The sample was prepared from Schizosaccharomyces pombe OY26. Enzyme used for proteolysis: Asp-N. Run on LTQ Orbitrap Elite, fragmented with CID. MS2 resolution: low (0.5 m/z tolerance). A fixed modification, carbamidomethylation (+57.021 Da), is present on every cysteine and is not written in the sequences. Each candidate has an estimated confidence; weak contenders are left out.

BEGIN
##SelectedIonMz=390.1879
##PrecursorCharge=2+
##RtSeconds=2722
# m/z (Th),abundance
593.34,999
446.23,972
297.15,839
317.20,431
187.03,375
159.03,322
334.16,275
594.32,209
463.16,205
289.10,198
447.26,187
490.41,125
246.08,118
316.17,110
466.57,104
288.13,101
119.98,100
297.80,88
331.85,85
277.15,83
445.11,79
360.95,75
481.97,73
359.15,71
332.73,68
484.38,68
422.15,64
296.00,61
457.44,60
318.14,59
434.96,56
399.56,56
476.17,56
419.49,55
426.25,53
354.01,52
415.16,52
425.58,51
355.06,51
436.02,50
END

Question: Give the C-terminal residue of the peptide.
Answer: That is arginine (R).

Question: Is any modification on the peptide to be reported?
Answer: No, none.

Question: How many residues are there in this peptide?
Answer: It contains 7 residues.

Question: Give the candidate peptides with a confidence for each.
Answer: DAFEAAR - confident, 99%

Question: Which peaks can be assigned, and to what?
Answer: 246.08 (y2), 317.20 (y3), 446.23 (y4), 593.34 (y5), 297.15 (y5^2+), 187.03 (b2), 334.16 (b3), 463.16 (b4), 288.13 (y5-H2O^2+), 316.17 (b3-H2O), 445.11 (b4-H2O), 159.03 (a2), 119.98 (imm(F)), 447.26 (y4 iso1), 594.32 (y5 iso1)

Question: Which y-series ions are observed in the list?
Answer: y2, y3, y4 and y5.

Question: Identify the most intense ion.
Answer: The peak at m/z 593.34 is assigned to y5, which represents the last 5 residues (FEAAR), charge 1+.